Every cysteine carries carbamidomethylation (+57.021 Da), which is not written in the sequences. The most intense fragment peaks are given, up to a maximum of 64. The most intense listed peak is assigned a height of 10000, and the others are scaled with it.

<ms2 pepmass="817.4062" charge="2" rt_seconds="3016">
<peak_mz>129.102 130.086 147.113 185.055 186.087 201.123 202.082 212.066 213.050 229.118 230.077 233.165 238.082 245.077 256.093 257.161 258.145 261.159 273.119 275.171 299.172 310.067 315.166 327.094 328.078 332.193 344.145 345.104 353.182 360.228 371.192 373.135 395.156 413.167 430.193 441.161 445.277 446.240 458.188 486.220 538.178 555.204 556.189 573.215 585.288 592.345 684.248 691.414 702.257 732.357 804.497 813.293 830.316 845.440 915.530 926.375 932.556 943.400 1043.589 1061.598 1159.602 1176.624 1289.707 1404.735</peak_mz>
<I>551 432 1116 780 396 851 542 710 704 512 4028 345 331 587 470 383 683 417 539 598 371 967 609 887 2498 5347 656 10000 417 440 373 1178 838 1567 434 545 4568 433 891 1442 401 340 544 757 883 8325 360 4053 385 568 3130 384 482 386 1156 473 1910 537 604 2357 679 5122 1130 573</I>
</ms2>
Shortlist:
- DNDLDEQLVFLGQK	secure, 99%
Chemical formula: C71H112N18O26; Mass error: -1.0 ppm; Explained intensity: 91%; Bonds covered: 12 of 13; Neutral mass: 1632.798 Da; Order not fixed by the main ion series: D1-N2
Assignments: 147.113 [y1], 275.171 [y2], 332.193 [y3], 445.277 [y4], 592.345 [y5], 691.414 [y6], 804.497 [y7], 932.556 [y8], 1061.598 [y9], 1176.624 [y10], 1289.707 [y11], 1404.735 [y12], 230.077 [b2], 345.104 [b3], 458.188 [b4], 573.215 [b5], 702.257 [b6], 830.316 [b7], 943.400 [b8], 129.102 [y1-H2O], 130.086 [y1-NH3], 257.161 [y2-H2O], 258.145 [y2-NH3], 315.166 [y3-NH3], 915.530 [y8-NH3], 1043.589 [y9-H2O], 1159.602 [y10-NH3], 212.066 [b2-H2O], 213.050 [b2-NH3], 327.094 [b3-H2O], 328.078 [b3-NH3], 441.161 [b4-NH3], 555.204 [b5-H2O], 556.189 [b5-NH3], 684.248 [b6-H2O], 813.293 [b7-NH3], 926.375 [b8-NH3], 202.082 [a2], 430.193 [a4], 186.087 [internal GQ], 201.123 [internal DL-CO], 229.118 [internal DL], 233.165 [internal FL-CO], 245.077 [internal DE], 261.159 [internal FL], 299.172 [internal LGQ], 344.145 [internal DLD], 353.182 [internal EQL-H2O], 360.228 [internal LVF], 371.192 [internal EQL], 373.135 [internal DEQ], 446.240 [internal FLGQ], 486.220 [internal LDEQ]

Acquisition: The sample was prepared from Prevotella intermedia ATCC 25611 = DSM 20706. Cells lysed and fractionated; SDS-PAGE into 12 gel segments, in-gel trypsin digestion; Dionex UHPLC with Orbitrap Fusion Lumos, FAIMS, HCD/CID/ETD/EThcD. Experimental condition: strain: ATCC 25611. Protease for the digest: trypsin. Acquisition instrument: Orbitrap Fusion Lumos.